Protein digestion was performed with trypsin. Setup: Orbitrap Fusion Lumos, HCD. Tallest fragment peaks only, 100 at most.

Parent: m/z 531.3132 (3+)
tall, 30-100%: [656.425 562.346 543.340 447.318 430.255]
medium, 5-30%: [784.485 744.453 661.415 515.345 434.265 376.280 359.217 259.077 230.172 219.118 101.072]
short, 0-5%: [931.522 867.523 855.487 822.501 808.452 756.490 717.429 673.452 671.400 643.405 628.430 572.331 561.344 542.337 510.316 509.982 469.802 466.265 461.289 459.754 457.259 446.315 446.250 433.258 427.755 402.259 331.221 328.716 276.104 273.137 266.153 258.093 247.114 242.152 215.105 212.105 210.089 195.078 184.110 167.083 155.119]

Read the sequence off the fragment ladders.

With a charge of 3+, the precursor at m/z 531.3132 amounts to 1590.918 Da as a neutral molecule.

y ions: C-terminus first, starting mass water plus a proton (19.018):
y1 376.280: +357.262 = K(+229.16)
y2 447.318: +71.038 = A
y3 562.346: +115.028 = D
y4 661.415: +99.069 = V
y5 808.452: +147.037 = M(+15.99)
Difference between MH+ and the last y ion: 783.47 = an unresolved gap

b series, read from the N-terminus, beginning at a proton (1.007):
b1 359.217: +358.210 = E with the terminal +229.16
b2 430.255: +71.038 = A
b3 543.340: +113.085 = L/I
b4 656.425: +113.085 = L/I
b5 784.485: +128.060 = Q
b6 931.522: +147.037 = M(+15.99)

Record: peptide [TMT6plex]-EAIIQM[Oxidation]VDAK[TMT6plex], matched; mass 1590.906 Da, calculated. Caveat: nothing in these steps tells L from I.

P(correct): 0.99
Peak assignments:
ion	m/z
b3	543.340
y3	562.346
b4	656.425
y2	447.318
b2	430.255
b5	784.485
y4	661.415
y1	376.280
tag ion	230.172
a3	515.345
b1	359.217
y5-CH4SO	744.453
immonium Q	101.072
M[Oxidation]V-CO internal	219.118
a2	402.259
IQ internal	242.152
a4	628.430
a5	756.490
b6	931.522
y5	808.452
QM[Oxidation] internal	276.104
a1	331.221
b6-CH4SO	867.523
M[Oxidation]V internal	247.114
y6-H2O^2	459.754
y4-H2O	643.405
p-CH4SO^3	509.982
VD internal	215.105